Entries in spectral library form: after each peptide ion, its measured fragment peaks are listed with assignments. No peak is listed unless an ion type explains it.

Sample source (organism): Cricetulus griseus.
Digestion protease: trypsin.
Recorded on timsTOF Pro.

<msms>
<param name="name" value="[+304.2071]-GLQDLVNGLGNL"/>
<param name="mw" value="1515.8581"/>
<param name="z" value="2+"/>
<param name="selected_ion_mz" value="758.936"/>
<mzs>342.18 416.25 475.32 575.39 603.38 718.40 803.49 831.49 930.55 1044.60 1101.62</mzs>
<intensities>2 4 12 8 11 100 3 70 28 13 51</intensities>
<ion>"internal NGLG" "y4" "b2" "a3" "b3" "b4" "a5" "b5" "b6" "b7" "b8"</ion>
</msms>
Probability correct: 0.99

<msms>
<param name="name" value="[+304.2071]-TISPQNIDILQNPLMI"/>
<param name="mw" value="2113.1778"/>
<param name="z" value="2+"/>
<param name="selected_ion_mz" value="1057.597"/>
<mzs>101.07 104.05 183.15 211.15 263.14 325.19 453.24 473.28 519.34 568.27 606.38 698.36 831.49 945.52 1155.64 1173.64 1268.71 1286.73 1381.79 1399.81 1624.88 1641.89 1738.96 1835.02</mzs>
<intensities>9 7 59 24 6 12 11 73 10 10 35 8 18 9 22 98 10 27 13 46 35 100 39 43</intensities>
<ion>"Imm-Q" "Imm-M" "internal PL-CO" "internal PL" "y2" "internal NPL" "internal PQNI" "y4" "b2" "internal PQNID" "b3" "y6-NH3" "b5" "b6" "b8-H2O" "b8" "b9-H2O" "b9" "b10-H2O" "b10" "b12-NH3" "b12" "b13" "b14-NH3"</ion>
</msms>
Probability correct: 0.99

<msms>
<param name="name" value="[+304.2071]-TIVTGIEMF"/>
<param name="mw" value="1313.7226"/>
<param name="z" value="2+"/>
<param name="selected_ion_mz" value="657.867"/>
<mzs>120.08 166.09 297.13 305.21 406.26 491.35 519.34 590.42 618.41 701.46 719.46 758.47 776.48 861.57 889.57 1018.61</mzs>
<intensities>49 9 2 4 16 5 45 5 48 14 25 16 100 9 18 17</intensities>
<ion>"Imm-F" "y1" "y2" "intact tag" "b1" "a2" "b2" "a3" "b3" "b4-H2O" "b4" "b5-H2O" "b5" "a6" "b6" "b7"</ion>
</msms>
Probability correct: 0.99